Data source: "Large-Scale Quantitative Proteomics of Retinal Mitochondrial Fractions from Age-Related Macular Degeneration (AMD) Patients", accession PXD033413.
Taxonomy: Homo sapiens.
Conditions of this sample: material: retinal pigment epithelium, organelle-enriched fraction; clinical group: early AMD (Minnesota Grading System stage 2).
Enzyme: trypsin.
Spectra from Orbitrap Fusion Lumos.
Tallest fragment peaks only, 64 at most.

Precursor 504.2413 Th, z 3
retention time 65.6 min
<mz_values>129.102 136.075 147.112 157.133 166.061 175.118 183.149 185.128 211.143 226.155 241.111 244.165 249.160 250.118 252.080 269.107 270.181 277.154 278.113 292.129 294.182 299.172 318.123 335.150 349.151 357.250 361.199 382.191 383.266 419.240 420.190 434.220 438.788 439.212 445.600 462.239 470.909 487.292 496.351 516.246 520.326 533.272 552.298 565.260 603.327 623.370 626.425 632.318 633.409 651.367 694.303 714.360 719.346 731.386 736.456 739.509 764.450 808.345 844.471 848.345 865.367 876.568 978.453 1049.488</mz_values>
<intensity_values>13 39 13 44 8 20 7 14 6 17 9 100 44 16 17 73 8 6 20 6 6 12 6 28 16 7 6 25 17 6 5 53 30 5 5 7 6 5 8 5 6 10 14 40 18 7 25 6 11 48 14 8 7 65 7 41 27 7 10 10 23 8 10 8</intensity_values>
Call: AINYALGNEMVC(cam)R, 0.99
PTMs: carbamidomethylation on C12 | Calculated mass: 1509.7068 Da | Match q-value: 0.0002 | Protein: RPE-retinal G protein-coupled receptor (RGR, P47804) | Protein's organism: Homo sapiens | Precursor neutral mass: 1509.702 Da | Cleavage: one end was not made by the enzyme | Stretches of unproven order: A1-I2
Identified fragments: 136.075 = imm Y; 157.133 = a2; 175.118 = y1; 185.128 = b2; 299.172 = b3; 318.123 = y2-NH3; 335.150 = y2; 349.151 = internal NYA; 434.220 = y3; 462.239 = b4; 516.246 = b5-NH3; 533.272 = b5; 565.260 = y4; 694.303 = y5; 808.345 = y6; 848.345 = y7-NH3; 865.367 = y7; 978.453 = y8; 1049.488 = y9